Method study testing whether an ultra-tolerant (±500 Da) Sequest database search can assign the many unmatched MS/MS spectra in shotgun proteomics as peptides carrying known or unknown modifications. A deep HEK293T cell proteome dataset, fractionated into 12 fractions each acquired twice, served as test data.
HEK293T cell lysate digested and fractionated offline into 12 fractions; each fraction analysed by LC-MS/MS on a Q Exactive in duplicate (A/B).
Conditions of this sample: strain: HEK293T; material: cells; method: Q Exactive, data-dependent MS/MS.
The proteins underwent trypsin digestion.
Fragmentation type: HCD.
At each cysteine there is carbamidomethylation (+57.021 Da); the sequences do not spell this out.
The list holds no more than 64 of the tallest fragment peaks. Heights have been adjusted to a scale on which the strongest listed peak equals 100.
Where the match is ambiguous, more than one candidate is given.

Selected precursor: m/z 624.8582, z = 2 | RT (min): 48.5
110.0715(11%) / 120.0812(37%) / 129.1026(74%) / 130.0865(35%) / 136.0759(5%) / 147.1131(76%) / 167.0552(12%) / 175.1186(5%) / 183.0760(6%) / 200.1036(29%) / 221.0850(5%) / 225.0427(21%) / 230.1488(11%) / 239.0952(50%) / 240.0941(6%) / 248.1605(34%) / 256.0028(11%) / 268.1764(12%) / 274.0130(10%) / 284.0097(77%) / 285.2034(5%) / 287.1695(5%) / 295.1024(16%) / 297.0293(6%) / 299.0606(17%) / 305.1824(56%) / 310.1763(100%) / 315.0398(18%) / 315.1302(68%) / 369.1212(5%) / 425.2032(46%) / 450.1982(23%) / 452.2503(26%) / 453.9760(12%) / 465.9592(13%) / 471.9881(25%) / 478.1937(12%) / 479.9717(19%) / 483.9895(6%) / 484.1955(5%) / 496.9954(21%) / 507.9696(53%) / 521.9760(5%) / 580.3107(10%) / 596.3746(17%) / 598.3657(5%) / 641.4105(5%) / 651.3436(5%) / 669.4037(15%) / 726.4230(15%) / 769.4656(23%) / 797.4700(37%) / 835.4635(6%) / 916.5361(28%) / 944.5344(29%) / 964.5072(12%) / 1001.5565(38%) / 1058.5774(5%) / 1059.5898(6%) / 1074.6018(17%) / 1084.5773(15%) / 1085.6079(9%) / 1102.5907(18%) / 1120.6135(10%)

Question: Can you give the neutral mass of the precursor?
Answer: 1247.702 Da, where the mass equals 2 times (m/z − 1.00728).

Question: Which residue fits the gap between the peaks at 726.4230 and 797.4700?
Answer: Peak-to-peak difference 71.0470; matches alanine (A), residue mass 71.0371.

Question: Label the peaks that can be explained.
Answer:
147.1131	y1
248.1605	y2
305.1824	y3
452.2503	y4
580.3107	y6
651.3436	y7
835.4635	y9
964.5072	y10
1120.6135	y11
285.2034	b2
598.3657	b5
669.4037	b6
726.4230	b7
797.4700	b8
944.5344	b9
1001.5565	b10
1102.5907	b11
129.1026	y1-H2O
130.0865	y1-NH3
230.1488	y2-H2O
287.1695	y3-H2O
268.1764	b2-NH3
1084.5773	b11-H2O
641.4105	a6
769.4656	a8
916.5361	a9
1074.6018	a11
200.1036	int(AAG)
120.0812	Imm-F

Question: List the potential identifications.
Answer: KRELAAGAFGTK - 0.99

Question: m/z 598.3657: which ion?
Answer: Assignment for m/z 598.3657: b5, i.e. the first 5 residues (KRELA), charge 1+.